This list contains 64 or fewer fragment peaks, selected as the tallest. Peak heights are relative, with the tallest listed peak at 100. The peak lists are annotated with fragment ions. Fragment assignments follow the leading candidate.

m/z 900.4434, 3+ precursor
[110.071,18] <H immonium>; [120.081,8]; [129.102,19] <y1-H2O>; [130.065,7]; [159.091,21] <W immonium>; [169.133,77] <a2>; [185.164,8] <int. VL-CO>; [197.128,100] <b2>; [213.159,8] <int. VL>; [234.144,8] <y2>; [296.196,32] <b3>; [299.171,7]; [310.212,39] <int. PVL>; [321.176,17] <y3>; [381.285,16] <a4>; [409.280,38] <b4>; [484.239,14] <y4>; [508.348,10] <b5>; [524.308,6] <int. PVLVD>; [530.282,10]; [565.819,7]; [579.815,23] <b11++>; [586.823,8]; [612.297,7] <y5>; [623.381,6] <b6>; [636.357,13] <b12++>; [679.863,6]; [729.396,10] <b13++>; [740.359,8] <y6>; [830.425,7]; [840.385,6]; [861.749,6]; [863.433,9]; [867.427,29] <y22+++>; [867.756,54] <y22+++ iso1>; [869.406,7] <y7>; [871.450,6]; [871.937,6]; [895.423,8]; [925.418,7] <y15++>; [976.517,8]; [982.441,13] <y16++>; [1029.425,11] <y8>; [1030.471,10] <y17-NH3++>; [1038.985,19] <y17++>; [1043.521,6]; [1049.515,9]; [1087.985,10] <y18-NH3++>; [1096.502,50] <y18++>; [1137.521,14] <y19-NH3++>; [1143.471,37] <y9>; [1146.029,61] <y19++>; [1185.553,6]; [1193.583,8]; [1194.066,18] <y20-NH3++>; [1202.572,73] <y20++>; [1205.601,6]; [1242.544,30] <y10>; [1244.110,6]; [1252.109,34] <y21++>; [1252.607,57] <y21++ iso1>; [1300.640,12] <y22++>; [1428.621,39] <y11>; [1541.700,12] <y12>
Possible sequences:
1. VPVLVDLNGNHLWVNC[+57.0215]EQQYSSK | 99%
Chemical formula: C119H183N33O37S | Monoisotopic mass: 2698.3173 Da | Precursor error: -3.3 ppm | Bonds covered: 19 of 22 | Observed mass: 2698.308 Da | Specificity: one end was not made by the enzyme | Order not shown by the fragments: G9-H11, S22-K23

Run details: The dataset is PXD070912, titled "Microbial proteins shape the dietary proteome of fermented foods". The sample: material: tempeh; extract: SDS lysate, S-Trap tryptic peptides. enzyme=trypsin. Acquisition details: instrument Orbitrap Exploris 480, fragmentation HCD.